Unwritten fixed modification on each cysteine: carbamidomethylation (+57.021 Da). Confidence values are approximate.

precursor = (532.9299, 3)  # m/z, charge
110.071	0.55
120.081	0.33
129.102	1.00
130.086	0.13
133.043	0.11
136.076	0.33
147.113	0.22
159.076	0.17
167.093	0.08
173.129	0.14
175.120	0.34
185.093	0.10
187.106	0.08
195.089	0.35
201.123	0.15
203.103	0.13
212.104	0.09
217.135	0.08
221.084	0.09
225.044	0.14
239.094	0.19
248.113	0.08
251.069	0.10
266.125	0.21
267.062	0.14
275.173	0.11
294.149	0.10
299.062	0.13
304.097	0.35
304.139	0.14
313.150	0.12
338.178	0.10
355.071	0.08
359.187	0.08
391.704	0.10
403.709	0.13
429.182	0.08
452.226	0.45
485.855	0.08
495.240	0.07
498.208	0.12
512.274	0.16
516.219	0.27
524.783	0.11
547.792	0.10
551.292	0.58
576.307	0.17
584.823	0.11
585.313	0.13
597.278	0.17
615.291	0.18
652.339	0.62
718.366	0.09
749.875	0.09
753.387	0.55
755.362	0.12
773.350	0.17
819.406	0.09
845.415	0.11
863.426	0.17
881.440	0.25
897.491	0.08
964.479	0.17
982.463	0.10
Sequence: GHAYSVTGATTVNYR, 99%
Monoisotopic mass: 1595.7692 Da
Share of listed intensity explained: 55%
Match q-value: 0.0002
Stretches of unproven order: G1-H2
Fragment annotation:
110.071	0.55 imm H
120.081	0.33 ?
129.102	1.00 ?
130.086	0.13 ?
133.043	0.11 ?
136.076	0.33 imm Y
147.113	0.22 ?
159.076	0.17 TG internal
167.093	0.08 a2
173.129	0.14 VT-CO internal
175.120	0.34 y1
185.093	0.10 TT-H2O internal
187.106	0.08 SV internal
195.089	0.35 b2
201.123	0.15 VT internal
203.103	0.13 TT internal
212.104	0.09 ?
217.135	0.08 ?
221.084	0.09 ?
225.044	0.14 ?
239.094	0.19 ?
248.113	0.08 b3-H2O
251.069	0.10 ?
266.125	0.21 b3
267.062	0.14 ?
275.173	0.11 ?
294.149	0.10 ?
299.062	0.13 ?
304.097	0.35 ?
304.139	0.14 ?
313.150	0.12 ?
338.178	0.10 y2
355.071	0.08 ?
359.187	0.08 ?
391.704	0.10 ?
403.709	0.13 y7-H2O^2+
429.182	0.08 b4
452.226	0.45 y3
485.855	0.08 ?
495.240	0.07 ?
498.208	0.12 b5-H2O
512.274	0.16 ?
516.219	0.27 b5
524.783	0.11 ?
547.792	0.10 ?
551.292	0.58 y4
576.307	0.17 ?
584.823	0.11 ?
585.313	0.13 ?
597.278	0.17 b6-H2O
615.291	0.18 b6
652.339	0.62 y5
718.366	0.09 ?
749.875	0.09 ?
753.387	0.55 y6
755.362	0.12 ?
773.350	0.17 b8
819.406	0.09 ?
845.415	0.11 ?
863.426	0.17 y8-H2O
881.440	0.25 y8
897.491	0.08 ?
964.479	0.17 y9-H2O
982.463	0.10 ?

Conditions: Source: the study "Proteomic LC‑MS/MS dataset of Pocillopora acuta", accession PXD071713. Taxonomy: Pocillopora acuta. The sample: material: whole larvae (pool of 10); time: planula larva. The protein sample was treated with trypsin for digestion. Setup: Q Exactive HF, HCD.